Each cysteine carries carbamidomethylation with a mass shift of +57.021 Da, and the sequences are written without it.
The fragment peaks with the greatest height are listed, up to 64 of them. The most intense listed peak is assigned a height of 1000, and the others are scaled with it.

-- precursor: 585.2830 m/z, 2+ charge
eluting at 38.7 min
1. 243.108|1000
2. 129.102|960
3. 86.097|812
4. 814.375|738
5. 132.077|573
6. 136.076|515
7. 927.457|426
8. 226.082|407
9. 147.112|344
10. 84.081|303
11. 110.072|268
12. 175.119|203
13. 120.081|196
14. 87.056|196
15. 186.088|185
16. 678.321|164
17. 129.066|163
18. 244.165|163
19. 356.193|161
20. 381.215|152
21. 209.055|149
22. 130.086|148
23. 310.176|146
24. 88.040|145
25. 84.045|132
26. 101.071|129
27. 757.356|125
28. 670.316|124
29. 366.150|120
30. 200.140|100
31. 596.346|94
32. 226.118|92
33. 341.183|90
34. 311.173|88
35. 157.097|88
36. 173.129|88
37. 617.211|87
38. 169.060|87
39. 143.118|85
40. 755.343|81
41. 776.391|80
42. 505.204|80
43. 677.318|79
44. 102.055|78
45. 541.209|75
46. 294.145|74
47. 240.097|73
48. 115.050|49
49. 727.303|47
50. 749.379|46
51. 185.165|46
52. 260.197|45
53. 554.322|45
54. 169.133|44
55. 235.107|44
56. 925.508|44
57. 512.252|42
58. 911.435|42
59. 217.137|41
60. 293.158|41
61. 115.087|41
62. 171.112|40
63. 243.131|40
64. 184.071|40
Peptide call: NQIGSSAMAYK (99%)
Mods: none | Calculated mass: 1168.5547 Da | Error: -2.7 ppm | Explained intensity: 63% | Bonds covered: 8 of 10 | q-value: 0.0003 | Measured neutral mass: 1168.551 Da
Assigned peaks: 84.045 [immonium Q-17] | 84.081 [immonium K-17] | 86.097 [immonium L/I] | 87.056 [a1] | 101.071 [immonium Q] | 129.102 [y1-18] | 130.086 [y1-17] | 136.076 [immonium Y] | 143.118 [int IG-28] | 147.112 [y1] | 171.112 [int IG] | 226.082 [b2-17] | 235.107 [int AY] | 243.108 [b2] | 310.176 [y2] | 356.193 [b3] | 366.150 [int MAY] | 381.215 [y3] | 512.252 [y4] | 670.316 [y6] | 757.356 [y7] | 814.375 [y8] | 927.457 [y9]

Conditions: For digestion, trypsin was used.